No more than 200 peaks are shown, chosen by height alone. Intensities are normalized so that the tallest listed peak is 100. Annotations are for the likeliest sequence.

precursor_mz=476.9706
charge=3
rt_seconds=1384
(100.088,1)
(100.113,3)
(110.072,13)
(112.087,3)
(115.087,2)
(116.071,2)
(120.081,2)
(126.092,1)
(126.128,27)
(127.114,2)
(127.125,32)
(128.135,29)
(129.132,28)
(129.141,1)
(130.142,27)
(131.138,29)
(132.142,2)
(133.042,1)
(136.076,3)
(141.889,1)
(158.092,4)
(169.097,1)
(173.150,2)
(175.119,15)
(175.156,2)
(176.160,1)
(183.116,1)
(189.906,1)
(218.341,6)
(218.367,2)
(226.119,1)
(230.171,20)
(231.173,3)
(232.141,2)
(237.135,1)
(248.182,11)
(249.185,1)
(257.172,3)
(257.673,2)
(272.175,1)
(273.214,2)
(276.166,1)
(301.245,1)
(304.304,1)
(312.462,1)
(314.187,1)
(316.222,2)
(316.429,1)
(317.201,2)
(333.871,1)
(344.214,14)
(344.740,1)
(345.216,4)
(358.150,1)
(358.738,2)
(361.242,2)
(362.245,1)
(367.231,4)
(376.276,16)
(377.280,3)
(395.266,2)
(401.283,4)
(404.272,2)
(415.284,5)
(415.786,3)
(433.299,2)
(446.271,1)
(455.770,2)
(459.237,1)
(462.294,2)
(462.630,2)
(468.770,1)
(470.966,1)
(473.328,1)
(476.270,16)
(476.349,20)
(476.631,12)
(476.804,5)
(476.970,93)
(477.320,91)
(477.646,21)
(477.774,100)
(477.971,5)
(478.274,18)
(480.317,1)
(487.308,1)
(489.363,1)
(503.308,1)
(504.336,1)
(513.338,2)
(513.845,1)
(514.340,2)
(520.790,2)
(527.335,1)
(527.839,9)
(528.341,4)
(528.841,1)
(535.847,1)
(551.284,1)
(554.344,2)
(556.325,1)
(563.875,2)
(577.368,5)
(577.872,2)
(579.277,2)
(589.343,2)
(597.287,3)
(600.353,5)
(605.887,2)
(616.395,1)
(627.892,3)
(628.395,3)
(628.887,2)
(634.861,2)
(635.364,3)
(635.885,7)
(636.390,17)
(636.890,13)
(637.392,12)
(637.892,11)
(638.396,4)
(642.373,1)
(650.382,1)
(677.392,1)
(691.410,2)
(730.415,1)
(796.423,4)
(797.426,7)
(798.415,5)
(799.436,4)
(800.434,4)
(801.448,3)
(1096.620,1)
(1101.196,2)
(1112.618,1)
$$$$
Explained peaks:
ion	m/z
y1+ +R	175.12
y2+ +T	276.17
y5+ +PQV	600.35
y7++ +K[TMT6plex]L	535.85
b2++ +[TMT6plex]-EK[TMT6plex]	358.74
b3++ +L	415.28
b5++ +PQ	527.84
b6++ +V	577.37
b7++ +T	627.89
y1-NH3+	158.09
y7-NH3++	527.34
parent-H2O+++	470.97
parent+++	476.97
Imm-R-NH3	112.09
tag ion	230.17
reporter	126.13
reporter	127.13
reporter	128.14
reporter	129.13
reporter	129.14
reporter	130.14
reporter	131.14
reporter iso1	132.14
tag ion iso1	231.17
b3++ iso1	415.79
b5++ iso1	528.34
b5++ iso2	528.84
b6++ iso1	577.87
b7++ iso1	628.40
Best candidate: [TMT6plex]-EK[TMT6plex]LPQVTR [0.98]
PTMs: a TMT 6/10/11-plex tag on the N-terminus and a TMT 6/10/11-plex tag on K2 | Chemical formula: C58[13C]8H115N15[15N]2O17 | Bonds covered: 6 of 7 | Observed mass: 1427.890 Da | Residues whose order the peaks leave open: P4-Q5

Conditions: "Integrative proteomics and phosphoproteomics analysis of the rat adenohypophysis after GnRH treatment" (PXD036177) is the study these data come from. Biological source: Rattus norvegicus. The sample: material: adenohypophysis; multiplexed conditions: negative control and GnRH (gonadorelin) treated. The peptides come from proteins digested with trypsin. MS/MS on Q Exactive HF, fragmentation by HCD.